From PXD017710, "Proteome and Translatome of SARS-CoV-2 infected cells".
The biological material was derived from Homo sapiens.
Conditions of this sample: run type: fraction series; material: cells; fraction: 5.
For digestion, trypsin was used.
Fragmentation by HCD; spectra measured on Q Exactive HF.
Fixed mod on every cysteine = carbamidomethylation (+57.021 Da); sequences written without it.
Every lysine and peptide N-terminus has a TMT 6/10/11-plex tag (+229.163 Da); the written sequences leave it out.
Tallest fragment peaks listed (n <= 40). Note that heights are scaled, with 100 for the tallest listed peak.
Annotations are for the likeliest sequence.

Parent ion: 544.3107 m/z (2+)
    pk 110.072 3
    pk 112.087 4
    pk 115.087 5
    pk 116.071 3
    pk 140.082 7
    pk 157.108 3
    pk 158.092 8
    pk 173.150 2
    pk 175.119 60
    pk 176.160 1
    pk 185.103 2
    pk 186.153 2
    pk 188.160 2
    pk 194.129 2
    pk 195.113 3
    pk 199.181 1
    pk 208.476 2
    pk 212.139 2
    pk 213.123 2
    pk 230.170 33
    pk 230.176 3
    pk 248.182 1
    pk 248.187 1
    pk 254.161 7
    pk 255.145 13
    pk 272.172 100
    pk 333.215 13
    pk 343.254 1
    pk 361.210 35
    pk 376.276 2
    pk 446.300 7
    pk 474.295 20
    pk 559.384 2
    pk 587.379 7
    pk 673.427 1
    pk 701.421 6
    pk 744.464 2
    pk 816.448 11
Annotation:
* 175.119 = y1 +R
* 272.172 = y2 +P
* 361.210 = b1 +M
* 474.295 = b2 +I
* 587.379 = b3 +I
* 701.421 = b4 +N
* 816.448 = b5 +D
* 157.108 = y1-H2O
* 158.092 = y1-NH3
* 254.161 = y2-H2O
* 255.145 = y2-NH3
* 333.215 = a1
* 446.300 = a2
* 559.384 = a3
* 673.427 = a4
* 112.087 = Imm-R-NH3
* 230.170 = tag ion
Top candidate: MIINDPR
Certainty: firm, 99%
Modifications: only the fixed ones
Chemical formula: C44[13C]4H83N12[15N]O13S
Monoisotopic mass: 1086.6059 Da
Precursor error: +0.9 ppm
Intensity explained: 87%
Backbone bonds with an ion: 6 of 6
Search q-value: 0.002
Source protein: Pre-mRNA-processing factor 40 homolog A (PRPF40A, O75400)
Protein positions: 421-427
Protein's organism: Homo sapiens
Precursor neutral mass: 1086.607 Da